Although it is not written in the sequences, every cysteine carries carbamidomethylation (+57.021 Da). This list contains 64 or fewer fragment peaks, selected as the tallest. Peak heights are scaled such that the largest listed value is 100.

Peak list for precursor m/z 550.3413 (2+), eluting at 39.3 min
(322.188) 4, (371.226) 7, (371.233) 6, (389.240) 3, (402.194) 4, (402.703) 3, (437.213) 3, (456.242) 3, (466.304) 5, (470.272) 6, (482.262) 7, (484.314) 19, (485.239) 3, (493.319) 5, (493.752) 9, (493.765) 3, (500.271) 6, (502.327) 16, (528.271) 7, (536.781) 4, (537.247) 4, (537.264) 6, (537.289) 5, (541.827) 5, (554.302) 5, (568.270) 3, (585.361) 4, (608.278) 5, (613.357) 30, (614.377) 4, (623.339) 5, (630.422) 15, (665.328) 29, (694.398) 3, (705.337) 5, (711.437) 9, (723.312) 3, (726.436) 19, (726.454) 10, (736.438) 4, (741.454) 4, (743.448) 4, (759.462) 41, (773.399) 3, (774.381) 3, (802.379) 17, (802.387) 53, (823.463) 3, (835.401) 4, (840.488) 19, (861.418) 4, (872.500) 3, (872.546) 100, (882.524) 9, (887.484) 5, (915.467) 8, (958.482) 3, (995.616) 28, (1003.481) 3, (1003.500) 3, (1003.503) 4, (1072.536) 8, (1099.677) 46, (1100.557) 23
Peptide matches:
1. NILEKLEIK - 0.99
Elemental formula: C50H90N12O15
Cleavages seen: 7 of 8
Observed mass: 1098.668 Da
Order not shown by the fragments: I8-K9
Annotated peaks: 371.226 = y3-H2O+; 371.233 = int(LEK); 389.240 = y3+; 484.314 = y4-H2O+; 493.319 = y8++; 500.271 = int(EKLE); 502.327 = y4+; 541.827 = parent-NH3++; 630.422 = y5+; 711.437 = b6+; 741.454 = y6-H2O+; 759.462 = y6+; 823.463 = b7-NH3+; 840.488 = b7+; 872.546 = y7+; 1099.677 = parent+

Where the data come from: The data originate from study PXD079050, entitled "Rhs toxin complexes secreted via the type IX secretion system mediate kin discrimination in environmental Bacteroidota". Sampled organism(s): Chryseobacterium nematophagum. Sample conditions: material: culture supernatant (secreted proteins); genotype: wild type; time: overnight culture; extract: TCA precipitation. For digestion, trypsin was used. Instrument used: timsTOF HT.